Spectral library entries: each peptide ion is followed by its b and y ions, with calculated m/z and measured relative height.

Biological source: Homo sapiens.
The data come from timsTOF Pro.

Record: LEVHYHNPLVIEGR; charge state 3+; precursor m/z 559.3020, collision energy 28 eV
232.140/13 = y2
243.134/12 = b2
361.183/7 = y3
390.195/26 = b6(2+)
392.240/15 = y7(2+)
447.217/29 = b7(2+)
449.261/26 = y8(2+)
474.267/46 = y4
479.261/15 = b4
495.743/28 = b8(2+)
517.791/11 = y9(2+)
552.285/11 = b9(2+)
573.336/100 = y5
599.322/16 = y10(2+)
601.819/19 = b10(2+)
642.325/15 = b5
667.852/31 = y11(2+)
686.420/15 = y6
717.386/32 = y12(2+)
751.394/14 = b13(2+)
779.383/29 = b6
781.907/19 = y13(2+)
783.472/32 = y7
893.426/8 = b7
897.515/11 = y8
990.479/6 = b8
1034.574/6 = y9
1197.637/3 = y10
1202.632/5 = b10

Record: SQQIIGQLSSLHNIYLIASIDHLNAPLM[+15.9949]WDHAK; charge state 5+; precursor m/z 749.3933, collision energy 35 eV
216.098/28 = b2
218.150/31 = y2
344.156/100 = b3
355.209/28 = y3
402.179/26 = y6(2+)
457.241/42 = b4
470.236/25 = y4
507.247/27 = y8(2+)
542.766/19 = y9(2+)
570.325/32 = b5
599.787/30 = y10(2+)
656.315/27 = y5
656.329/20 = y11(2+)
703.873/25 = b13(2+)
724.859/35 = y12(2+)
755.405/4 = b7
760.415/28 = b14(2+)
782.372/24 = y13(2+)
803.350/26 = y6
838.914/15 = y14(2+)
868.489/9 = b8
882.430/24 = y15(2+)
916.435/17 = y7
917.949/46 = y16(2+)
955.031/18 = b17(2+)
955.521/14 = b9
974.491/19 = y17(2+)
1013.487/17 = y8
1031.033/15 = y18(2+)
1034.065/21 = b19(2+)
1084.524/21 = y9
1112.565/18 = y19(2+)
1198.567/17 = y10
1226.128/17 = y21(2+)
1294.658/19 = y22(2+)
1311.651/8 = y11
1330.214/18 = b24(2+)
1563.737/18 = y13

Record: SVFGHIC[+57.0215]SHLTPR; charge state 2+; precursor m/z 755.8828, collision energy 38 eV
272.172/43 = y2
373.219/61 = y3
486.303/22 = y4
528.257/81 = b5
623.362/19 = y5
641.341/46 = b6
710.394/20 = y6
801.371/38 = b7
870.425/100 = y7
888.403/16 = b8
983.509/33 = y8
1025.462/53 = b9
1120.568/25 = y9
1138.546/37 = b10
1177.589/28 = y10
1324.658/20 = y11

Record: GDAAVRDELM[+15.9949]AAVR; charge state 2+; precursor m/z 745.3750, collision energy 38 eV
244.093/82 = b3
274.187/100 = y2
315.130/61 = b4
414.198/40 = b5
570.299/43 = b6
676.381/73 = y6
685.326/90 = b7
805.424/13 = y7
814.369/60 = b8
920.451/36 = y8
927.453/51 = b9

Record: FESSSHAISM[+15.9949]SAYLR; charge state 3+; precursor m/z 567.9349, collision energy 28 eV
277.118/32 = b2
305.171/37 = y5(2+)
338.140/88 = b6(2+)
378.689/68 = y6(2+)
422.205/60 = y7(2+)
451.266/96 = y3
522.303/49 = y4
609.336/58 = y5
626.311/68 = y11(2+)
675.273/31 = b6
713.343/100 = y13(2+)
756.371/94 = y6
777.865/92 = y14(2+)
843.403/14 = y7
956.487/81 = y8
1027.524/77 = y9

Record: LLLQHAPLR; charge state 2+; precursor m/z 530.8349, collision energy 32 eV
227.175/9 = b2
288.203/32 = y2
340.259/21 = b3
385.256/42 = y3
456.293/77 = y4
468.318/8 = b4
593.352/100 = y5
605.377/23 = b5
676.414/16 = b6
721.410/52 = y6
834.494/36 = y7
886.551/4 = b8
947.578/30 = y8

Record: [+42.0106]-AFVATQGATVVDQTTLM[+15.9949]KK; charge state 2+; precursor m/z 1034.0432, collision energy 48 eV
261.123/81 = b2
360.192/96 = b3
422.243/47 = y3
431.229/100 = b4
532.277/70 = b5
535.327/40 = y4
636.375/21 = y5
660.335/23 = b6
717.357/43 = b7
737.423/56 = y6
788.394/46 = b8
889.441/44 = b9
980.508/40 = y8
988.510/12 = b10
1079.577/38 = y9
1087.578/44 = b11
1178.645/74 = y10
1279.693/55 = y11
1350.730/9 = y12
1407.751/29 = y13
1535.810/64 = y14
1636.857/35 = y15

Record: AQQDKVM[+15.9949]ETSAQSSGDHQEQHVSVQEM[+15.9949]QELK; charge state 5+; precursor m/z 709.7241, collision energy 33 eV
200.103/70 = b2
335.680/63 = b6(2+)
409.197/49 = b7(2+)
461.221/80 = y7(2+)
473.719/100 = b8(2+)
524.242/39 = b9(2+)
571.283/67 = b5
603.277/27 = b11(2+)
664.333/86 = y5
670.352/64 = b6
672.335/100 = y11(2+)
793.376/41 = y6
817.387/71 = b7
921.435/39 = y7
933.444/54 = y15(2+)
946.430/85 = b8
1019.468/21 = y17(2+)
1020.503/54 = y8
1062.984/47 = y18(2+)
1101.472/76 = b20(2+)
1106.500/48 = y19(2+)
1107.535/43 = y9
1170.530/74 = y20(2+)
1206.048/46 = y21(2+)
1249.564/53 = y22(2+)